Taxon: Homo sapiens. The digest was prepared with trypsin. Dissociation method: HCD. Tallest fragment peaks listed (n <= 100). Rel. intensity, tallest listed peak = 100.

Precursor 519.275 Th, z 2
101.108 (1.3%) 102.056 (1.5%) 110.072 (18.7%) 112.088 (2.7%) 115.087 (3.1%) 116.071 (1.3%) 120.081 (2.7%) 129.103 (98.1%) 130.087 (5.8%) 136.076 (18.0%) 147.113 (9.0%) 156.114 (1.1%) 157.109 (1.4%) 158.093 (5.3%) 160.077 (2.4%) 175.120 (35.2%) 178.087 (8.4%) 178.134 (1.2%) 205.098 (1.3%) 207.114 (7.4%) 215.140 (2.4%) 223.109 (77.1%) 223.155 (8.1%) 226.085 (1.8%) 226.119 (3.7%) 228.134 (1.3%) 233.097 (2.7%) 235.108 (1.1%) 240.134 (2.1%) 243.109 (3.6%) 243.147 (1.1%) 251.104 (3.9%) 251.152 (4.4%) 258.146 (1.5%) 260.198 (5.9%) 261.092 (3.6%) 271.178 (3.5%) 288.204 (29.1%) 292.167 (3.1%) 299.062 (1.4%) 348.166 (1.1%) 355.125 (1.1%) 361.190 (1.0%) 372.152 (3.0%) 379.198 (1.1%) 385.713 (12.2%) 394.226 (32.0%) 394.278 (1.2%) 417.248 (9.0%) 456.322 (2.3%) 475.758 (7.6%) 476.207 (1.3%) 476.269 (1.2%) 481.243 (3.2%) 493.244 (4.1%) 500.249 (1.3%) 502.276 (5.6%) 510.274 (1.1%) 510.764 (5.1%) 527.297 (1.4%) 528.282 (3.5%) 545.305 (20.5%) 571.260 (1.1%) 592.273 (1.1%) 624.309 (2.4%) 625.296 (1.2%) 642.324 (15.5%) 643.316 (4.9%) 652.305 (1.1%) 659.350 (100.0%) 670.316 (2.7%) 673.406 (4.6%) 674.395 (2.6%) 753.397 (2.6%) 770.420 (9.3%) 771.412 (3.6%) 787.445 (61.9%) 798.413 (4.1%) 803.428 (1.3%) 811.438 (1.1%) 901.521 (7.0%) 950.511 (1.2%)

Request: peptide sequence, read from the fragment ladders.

The precursor m/z of 519.275 at charge 2+ translates to a neutral mass of 1036.535 Da.

Start at 19.018 (water plus a proton) and follow the y series from the C-terminus:
y1 175.120: +156.102 = R
y2 288.204: +113.084 = L/I
y3 417.248: +129.044 = E
y4 545.305: +128.057 = Q
y5 659.350: +114.045 = N
y6 787.445: +128.095 = K
y7 950.511: +163.066 = Y
MH+ minus the last y ion: 87.03 = S

b series, read from the N-terminus, starting from a proton (1.007):
b2 251.104: +250.097 = maybe S + Y; order not shown
b3 379.198: +128.094 = K
b4 493.244: +114.046 = N

This spectrum was matched to SYKNQELR, which has a computed mass of 1036.530 Da. Caveat: nothing in these steps tells L from I.

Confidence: near certain, 99%
Ions assigned:
m/z 101.108: Imm-K
m/z 102.056: Imm-E
m/z 112.088: Imm-R-17
m/z 136.076: Imm-Y
m/z 157.109: y1-18
m/z 158.093: y1-17
m/z 175.120: y1
m/z 223.109: a2
m/z 243.109: internal-NQ
m/z 243.147: internal-KN
m/z 251.104: b2
m/z 271.178: y2-17
m/z 288.204: y2
m/z 292.167: internal-YK
m/z 361.190: b3-18
m/z 372.152: internal-NQE
m/z 379.198: b3
m/z 385.713: y6-17^2
m/z 394.226: y6^2
m/z 417.248: y3
m/z 475.758: y7^2
m/z 493.244: b4
m/z 500.249: internal-KNQE
m/z 510.274: precursor-18^2
m/z 510.764: precursor-17^2
m/z 527.297: y4-18
m/z 528.282: y4-17
m/z 545.305: y4
m/z 642.324: y5-17
m/z 659.350: y5
m/z 770.420: y6-17
m/z 787.445: y6
m/z 950.511: y7